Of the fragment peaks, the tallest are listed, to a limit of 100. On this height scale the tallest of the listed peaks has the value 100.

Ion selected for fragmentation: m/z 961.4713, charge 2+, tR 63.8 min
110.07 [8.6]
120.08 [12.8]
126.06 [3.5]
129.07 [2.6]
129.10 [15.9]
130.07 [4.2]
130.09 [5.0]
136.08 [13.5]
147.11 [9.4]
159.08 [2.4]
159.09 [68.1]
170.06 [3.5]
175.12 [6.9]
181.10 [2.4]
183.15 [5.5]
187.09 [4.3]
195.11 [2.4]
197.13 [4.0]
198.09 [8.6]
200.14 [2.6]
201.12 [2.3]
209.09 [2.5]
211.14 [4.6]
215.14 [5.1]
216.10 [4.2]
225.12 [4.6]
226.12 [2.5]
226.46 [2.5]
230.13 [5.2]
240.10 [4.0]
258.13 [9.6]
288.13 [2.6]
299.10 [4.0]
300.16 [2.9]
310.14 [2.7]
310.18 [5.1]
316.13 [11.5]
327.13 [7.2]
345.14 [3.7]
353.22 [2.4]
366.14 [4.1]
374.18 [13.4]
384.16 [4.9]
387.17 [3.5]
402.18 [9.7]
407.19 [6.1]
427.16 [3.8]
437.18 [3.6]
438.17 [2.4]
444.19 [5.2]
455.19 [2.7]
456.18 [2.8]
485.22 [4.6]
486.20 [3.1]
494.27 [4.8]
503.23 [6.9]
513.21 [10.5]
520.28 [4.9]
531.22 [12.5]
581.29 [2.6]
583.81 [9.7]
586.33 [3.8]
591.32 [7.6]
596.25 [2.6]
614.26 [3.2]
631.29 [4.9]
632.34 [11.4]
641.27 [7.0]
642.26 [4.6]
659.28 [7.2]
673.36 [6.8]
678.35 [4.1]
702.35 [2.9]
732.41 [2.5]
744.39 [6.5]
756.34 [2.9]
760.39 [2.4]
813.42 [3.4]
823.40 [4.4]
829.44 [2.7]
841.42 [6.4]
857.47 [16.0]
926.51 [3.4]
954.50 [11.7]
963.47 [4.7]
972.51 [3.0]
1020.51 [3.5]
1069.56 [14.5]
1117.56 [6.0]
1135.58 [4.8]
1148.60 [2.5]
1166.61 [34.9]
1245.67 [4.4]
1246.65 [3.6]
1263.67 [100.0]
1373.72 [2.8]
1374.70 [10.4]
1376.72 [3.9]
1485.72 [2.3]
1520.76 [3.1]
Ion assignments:
y1-18: 129.10
y1-17: 130.09
Y immonium: 136.08
y1: 147.11
int SA: 159.08
W immonium: 159.09
int PP: 195.11
b3-18: 198.09
b3: 216.10
int QP: 226.12
int AW-28: 230.13
int AW: 258.13
int WE-28: 288.13
int PPD: 310.14
y2: 310.18
int WE: 316.13
a4: 374.18
b4-18: 384.16
int AWE: 387.17
b4: 402.18
int PPPD: 407.19
int WEQ: 444.19
int PPDLA: 494.27
a5: 503.23
b5-18: 513.21
int PPPDL: 520.28
b5: 531.22
int PPDLAS: 581.29
y10^2: 583.81
y4: 586.33
int PPPDLA: 591.32
y11^2: 632.34
b6-18: 641.27
b6-17: 642.26
b6: 659.28
y5: 673.36
y6: 744.39
b7: 756.34
y7: 857.47
y8-18: 954.50
y8: 972.51
y9: 1069.56
y10-18: 1148.60
y10: 1166.61
y11-18: 1245.67
y11-17: 1246.65
y11: 1263.67
y12-18: 1373.72
y12-17: 1374.70
y13: 1520.76
Hits:
1. GSAWEQPPPDLASYLYK, 99%
Modified residues: none
Elemental formula: C90H128N20O27
Precursor error: +1.2 ppm
Observed mass: 1920.928 Da
Order taken from the database: G1-A3, Y14-L15

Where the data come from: Cleaved with trypsin. The experiment used HCD for fragmentation.